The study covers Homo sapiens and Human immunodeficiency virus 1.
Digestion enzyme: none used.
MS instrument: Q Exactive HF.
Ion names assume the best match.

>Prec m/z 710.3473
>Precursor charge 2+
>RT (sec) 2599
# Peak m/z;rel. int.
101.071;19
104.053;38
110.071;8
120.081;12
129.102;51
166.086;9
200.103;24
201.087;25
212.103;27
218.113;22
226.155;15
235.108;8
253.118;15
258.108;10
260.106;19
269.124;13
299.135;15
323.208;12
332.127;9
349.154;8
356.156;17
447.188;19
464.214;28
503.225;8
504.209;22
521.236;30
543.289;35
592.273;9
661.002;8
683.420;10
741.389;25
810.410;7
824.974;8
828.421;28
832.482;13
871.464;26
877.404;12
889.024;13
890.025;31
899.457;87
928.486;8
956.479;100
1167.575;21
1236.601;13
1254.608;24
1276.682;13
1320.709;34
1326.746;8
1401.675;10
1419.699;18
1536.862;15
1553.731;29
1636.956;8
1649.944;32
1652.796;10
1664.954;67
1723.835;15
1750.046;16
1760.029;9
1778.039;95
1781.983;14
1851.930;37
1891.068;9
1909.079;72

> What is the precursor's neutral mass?
1418.680 Da = 2 × (m/z − 1.00728).

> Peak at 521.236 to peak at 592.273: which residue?
The step is 71.037; alanine (A) has residue mass 71.037 and matches it.

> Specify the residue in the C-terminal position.
Phenylalanine, symbol F.

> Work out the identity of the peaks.
y1 166.086
y2 253.118
y4 464.214
y5 521.236
y6 592.273
y9 877.404
b5 543.289
b7 741.389
b8 828.421
b9 899.457
b10 956.479
b12 1167.575
b13 1254.608
y2-H2O 235.108
y3-H2O 349.154
y4-NH3 447.188
y5-H2O 503.225
y5-NH3 504.209
b8-H2O 810.410
b13-H2O 1236.601
a9 871.464
a10 928.486
GPN internal 269.124
PNS internal 299.135
GPNS internal 356.156
imm(F) 120.081

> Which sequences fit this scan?
IGRDTPTSAGPNSF
Confidence: secure

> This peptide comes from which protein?
PEST proteolytic signal-containing nuclear protein (PCNP, Q8WW12, Homo sapiens), residues 135 to 148.